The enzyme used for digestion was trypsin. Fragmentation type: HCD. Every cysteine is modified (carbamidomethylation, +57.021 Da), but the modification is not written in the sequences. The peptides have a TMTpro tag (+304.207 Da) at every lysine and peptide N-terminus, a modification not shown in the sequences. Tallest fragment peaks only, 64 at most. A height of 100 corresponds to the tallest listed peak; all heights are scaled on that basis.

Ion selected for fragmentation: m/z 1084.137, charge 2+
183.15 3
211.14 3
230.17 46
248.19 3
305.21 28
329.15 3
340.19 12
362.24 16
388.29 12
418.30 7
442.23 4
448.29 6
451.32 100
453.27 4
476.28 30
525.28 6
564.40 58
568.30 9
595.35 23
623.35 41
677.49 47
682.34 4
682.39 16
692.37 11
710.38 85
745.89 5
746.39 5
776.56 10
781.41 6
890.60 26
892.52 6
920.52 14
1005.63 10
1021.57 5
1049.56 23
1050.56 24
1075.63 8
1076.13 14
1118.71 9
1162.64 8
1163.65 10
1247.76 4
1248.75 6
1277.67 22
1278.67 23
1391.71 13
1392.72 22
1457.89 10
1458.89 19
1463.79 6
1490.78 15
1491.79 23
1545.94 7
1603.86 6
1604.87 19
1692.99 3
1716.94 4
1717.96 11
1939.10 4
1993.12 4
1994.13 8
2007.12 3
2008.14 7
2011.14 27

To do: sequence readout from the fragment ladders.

The precursor m/z of 1084.137 at charge 2+ translates to a neutral mass of 2166.259 Da.

y series read C-terminus first; origin at water plus a proton (19.018):
y1 451.32: +432.30 = K(+304.21)
y2 564.40: +113.08 = L/I
y3 677.49: +113.09 = L/I
y4 776.56: +99.07 = V
y5 890.60: +114.04 = N
y6 1005.63: +115.03 = D
y7 1118.71: +113.08 = L/I
y8 1247.76: +129.05 = E
y10 1457.89: +210.13 = a gap (could be L/I + P, in either order)
Remainder from the last y ion to MH+: 709.38 = an unresolved gap

b fragments, read from the N-terminus, starting with one proton (1.007):
b1 362.24: +361.23 = G with the terminal +304.21
b2 476.28: +114.04 = N
b3 623.35: +147.07 = F
b4 710.38: +87.03 = S
b6 920.52: +210.14 = a gap (could be L/I + P, in either order)
b7 1049.56: +129.04 = E
b8 1162.64: +113.08 = L/I
b9 1277.67: +115.03 = D
b10 1391.71: +114.04 = N
b11 1490.78: +99.07 = V
b12 1603.86: +113.08 = L/I
b13 1716.94: +113.08 = L/I
Beyond the last b ion, up to the whole peptide (MH+, less water): 432.32 = K(+304.21)

These singly charged ions give only part of the sequence: GNFS{210.14}ELDNVLLK. Read L as L or I.

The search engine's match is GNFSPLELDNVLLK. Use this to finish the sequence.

- PL: calculated 210.137, observed 210.14
Peptide mass: 2166.255 Da (calculated).

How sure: firm, 99%
Peak identities: 451.32 -> y1, 564.40 -> y2, 677.49 -> y3, 776.56 -> y4, 890.60 -> y5, 1005.63 -> y6, 1118.71 -> y7, 1247.76 -> y8, 1457.89 -> y10, 362.24 -> b1, 476.28 -> b2, 623.35 -> b3, 710.38 -> b4, 920.52 -> b6, 1049.56 -> b7, 1162.64 -> b8, 1277.67 -> b9, 1391.71 -> b10, 1490.78 -> b11, 1603.86 -> b12, 1716.94 -> b13, 692.37 -> b4-H2O, 448.29 -> a2, 595.35 -> a3, 682.39 -> a4, 892.52 -> a6, 1021.57 -> a7, 1075.63 -> precursor-NH3^2, 183.15 -> PL-CO internal, 211.14 -> PL internal, 329.15 -> DNV internal, 340.19 -> PLE internal, 442.23 -> LDNV internal, 453.27 -> PLEL internal, 568.30 -> PLELD internal, 682.34 -> PLELDN internal, 305.21 -> whole tag, 1050.56 -> b7+i, 1076.13 -> precursor-NH3^2+i, 1163.65 -> b8+i, 1248.75 -> y8+i, 1278.67 -> b9+i, 1392.72 -> b10+i, 1491.79 -> b11+i